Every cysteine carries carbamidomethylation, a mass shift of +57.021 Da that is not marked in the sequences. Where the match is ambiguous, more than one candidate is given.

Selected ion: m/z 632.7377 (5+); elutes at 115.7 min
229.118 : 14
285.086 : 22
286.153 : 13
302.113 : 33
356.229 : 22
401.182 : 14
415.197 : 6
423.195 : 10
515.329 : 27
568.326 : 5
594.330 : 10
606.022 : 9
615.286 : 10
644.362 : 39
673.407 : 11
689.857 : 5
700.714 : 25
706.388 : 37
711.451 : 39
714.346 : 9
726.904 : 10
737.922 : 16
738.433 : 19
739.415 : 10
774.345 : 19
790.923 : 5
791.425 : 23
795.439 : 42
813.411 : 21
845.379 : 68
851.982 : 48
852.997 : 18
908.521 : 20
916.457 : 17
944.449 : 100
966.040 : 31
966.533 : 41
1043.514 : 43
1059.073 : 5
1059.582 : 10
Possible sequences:
- MVEREEAVVWDILDEVIREHPVLLNR, 0.90
Chemical formula: C140H227N39O42S
Theoretical neutral mass: 3158.6547 Da
Share of listed intensity explained: 81%
Cleavages seen: 12 of 25
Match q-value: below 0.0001
Protein's organism: Escherichia coli
Ions assigned: y4 515.329 | y6 711.451 | y6++ 356.229 | y11++ 673.407 | y12++ 737.922 | y13++ 795.439 | y14++ 851.982 | y14+++ 568.326 | y15++ 908.521 | y15+++ 606.022 | y16++ 966.040 | y16+++ 644.362 | y17++ 1059.073 | y17+++ 706.388 | y18+++ 739.415 | b6 774.345 | b7 845.379 | b7++ 423.195 | b8 944.449 | b9 1043.514 | a8 916.457 | internal VE 229.118 | internal ER 286.153 | internal WD 302.113 | internal VWD 401.182 | internal WDI 415.197 | y16++ M+1 966.533 | y17++ M+1 1059.582

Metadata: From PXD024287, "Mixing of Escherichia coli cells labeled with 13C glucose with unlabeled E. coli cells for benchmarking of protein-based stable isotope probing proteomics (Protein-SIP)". The sample originates from Escherichia coli. The protease here was trypsin. How were the spectra acquired? On Q Exactive Plus, using HCD.